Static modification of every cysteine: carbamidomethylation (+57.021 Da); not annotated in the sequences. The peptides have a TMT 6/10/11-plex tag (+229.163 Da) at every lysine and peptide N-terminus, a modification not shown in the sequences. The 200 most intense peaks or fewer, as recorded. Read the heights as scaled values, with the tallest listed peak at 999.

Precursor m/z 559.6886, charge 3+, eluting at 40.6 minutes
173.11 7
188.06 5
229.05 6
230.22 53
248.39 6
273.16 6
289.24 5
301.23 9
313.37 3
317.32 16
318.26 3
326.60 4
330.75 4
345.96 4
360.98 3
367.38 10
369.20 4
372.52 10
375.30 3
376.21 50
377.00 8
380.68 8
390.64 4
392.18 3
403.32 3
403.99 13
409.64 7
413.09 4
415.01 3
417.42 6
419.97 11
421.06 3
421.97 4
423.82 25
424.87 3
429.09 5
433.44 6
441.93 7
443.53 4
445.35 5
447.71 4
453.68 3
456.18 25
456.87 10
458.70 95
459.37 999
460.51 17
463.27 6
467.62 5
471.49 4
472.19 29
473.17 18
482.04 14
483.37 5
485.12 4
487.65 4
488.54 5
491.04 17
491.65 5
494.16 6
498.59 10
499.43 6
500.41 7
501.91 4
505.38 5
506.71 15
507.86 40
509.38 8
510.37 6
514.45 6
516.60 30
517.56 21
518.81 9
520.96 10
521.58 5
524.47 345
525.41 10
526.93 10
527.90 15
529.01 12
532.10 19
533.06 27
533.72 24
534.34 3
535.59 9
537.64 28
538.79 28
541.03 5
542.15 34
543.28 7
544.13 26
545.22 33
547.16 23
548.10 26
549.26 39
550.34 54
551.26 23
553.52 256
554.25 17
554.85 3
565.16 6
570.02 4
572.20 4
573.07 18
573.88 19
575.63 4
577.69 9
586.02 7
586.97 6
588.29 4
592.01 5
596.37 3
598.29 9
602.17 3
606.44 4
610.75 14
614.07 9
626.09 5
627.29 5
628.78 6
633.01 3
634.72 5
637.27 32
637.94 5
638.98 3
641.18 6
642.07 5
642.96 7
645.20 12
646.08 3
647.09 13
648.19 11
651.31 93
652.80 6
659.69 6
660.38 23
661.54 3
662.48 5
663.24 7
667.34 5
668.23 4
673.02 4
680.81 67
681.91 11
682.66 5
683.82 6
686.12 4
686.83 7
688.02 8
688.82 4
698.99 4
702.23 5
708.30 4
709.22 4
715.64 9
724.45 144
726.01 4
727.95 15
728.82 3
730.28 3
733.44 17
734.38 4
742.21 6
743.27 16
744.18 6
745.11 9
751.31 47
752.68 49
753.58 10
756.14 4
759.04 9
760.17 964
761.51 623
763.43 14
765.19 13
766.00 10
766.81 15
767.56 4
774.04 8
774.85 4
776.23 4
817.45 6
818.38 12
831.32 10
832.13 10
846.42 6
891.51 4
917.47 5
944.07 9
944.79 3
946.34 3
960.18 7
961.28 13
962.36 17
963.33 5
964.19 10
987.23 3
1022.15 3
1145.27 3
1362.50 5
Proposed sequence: SSQLDALKK
Certainty: confident, 99%
Elemental formula: C66[13C]12H136N15[15N]3O21; Monoisotopic mass: 1676.0441 Da; Explained intensity: 45%; Bonds covered: 5 of 8; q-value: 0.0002; Source protein: Endoplasmic reticulum metallopeptidase 1 (Ermp1, Q3UVK0); Measured neutral mass: 1676.044 Da; Order taken from the database: Q3-D5, L7-K8
Assigned peaks: y3²⁺ (423.82), y4²⁺ (459.37), y7²⁺ (637.27), y8²⁺ (680.81), b5 (760.17), b8²⁺ (651.31), y5-H2O²⁺ (507.86), precursor-H2O³⁺ (553.52)

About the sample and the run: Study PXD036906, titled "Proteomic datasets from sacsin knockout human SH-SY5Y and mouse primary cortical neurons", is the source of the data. The biological material was derived from Mus musculus. Peptides were generated by digestion with trypsin. Frag. method: CID. MS2 resolution: low (0.5 m/z tolerance).